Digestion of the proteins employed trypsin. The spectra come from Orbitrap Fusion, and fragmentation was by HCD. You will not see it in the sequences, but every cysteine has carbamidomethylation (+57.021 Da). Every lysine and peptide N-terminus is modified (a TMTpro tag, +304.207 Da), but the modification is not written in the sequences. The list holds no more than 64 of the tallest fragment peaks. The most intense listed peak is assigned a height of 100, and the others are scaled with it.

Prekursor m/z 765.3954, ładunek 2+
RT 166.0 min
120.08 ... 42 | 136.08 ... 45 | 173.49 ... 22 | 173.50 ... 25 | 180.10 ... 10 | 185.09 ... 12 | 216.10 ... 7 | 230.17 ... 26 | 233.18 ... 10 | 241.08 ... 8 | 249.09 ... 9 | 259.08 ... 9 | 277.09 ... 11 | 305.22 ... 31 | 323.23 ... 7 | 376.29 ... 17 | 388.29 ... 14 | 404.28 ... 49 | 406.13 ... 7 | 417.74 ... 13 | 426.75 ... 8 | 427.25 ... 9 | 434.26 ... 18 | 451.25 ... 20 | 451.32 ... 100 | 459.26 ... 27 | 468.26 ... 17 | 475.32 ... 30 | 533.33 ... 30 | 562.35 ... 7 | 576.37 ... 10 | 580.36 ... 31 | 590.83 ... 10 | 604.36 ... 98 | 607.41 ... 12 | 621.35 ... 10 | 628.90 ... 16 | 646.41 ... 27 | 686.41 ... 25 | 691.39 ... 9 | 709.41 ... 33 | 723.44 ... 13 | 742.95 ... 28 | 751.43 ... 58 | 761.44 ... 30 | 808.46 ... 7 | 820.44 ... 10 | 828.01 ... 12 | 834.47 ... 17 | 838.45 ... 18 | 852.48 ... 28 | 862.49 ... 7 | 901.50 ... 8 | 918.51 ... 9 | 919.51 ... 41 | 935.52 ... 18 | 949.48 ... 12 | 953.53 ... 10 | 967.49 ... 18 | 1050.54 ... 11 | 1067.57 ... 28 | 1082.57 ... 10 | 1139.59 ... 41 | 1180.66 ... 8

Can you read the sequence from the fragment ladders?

Taking the precursor at m/z 765.3954 with its charge of 2+, we get a neutral mass of 1528.776 Da.

y series, read from the C-terminus, beginning at water plus a proton (19.018):
y1 451.32: +432.30 = K(+304.21)
y2 580.36: +129.04 = E
y3 709.41: +129.05 = E
y4 838.45: +129.04 = E
y5 967.49: +129.04 = E
Intact peptide (MH+) less the final y ion: 562.29 = a mass that would fit E + E, after taking off the terminal +304.21

From these steps alone: {562.29}EEEEK.

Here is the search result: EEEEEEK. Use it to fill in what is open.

(tmtpro)-EE accounts for the 562.29 gap (calc. 562.292).
Peptide mass: 1528.775 Da (calculated).

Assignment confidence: near certain, 99%
Fragment matches: 451.32: y1, 580.36: y2, 709.41: y3, 838.45: y4, 967.49: y5, 434.26: b1, 562.35: y2-H2O, 691.39: y3-H2O, 820.44: y4-H2O, 949.48: y5-H2O, 305.22: cleaved tag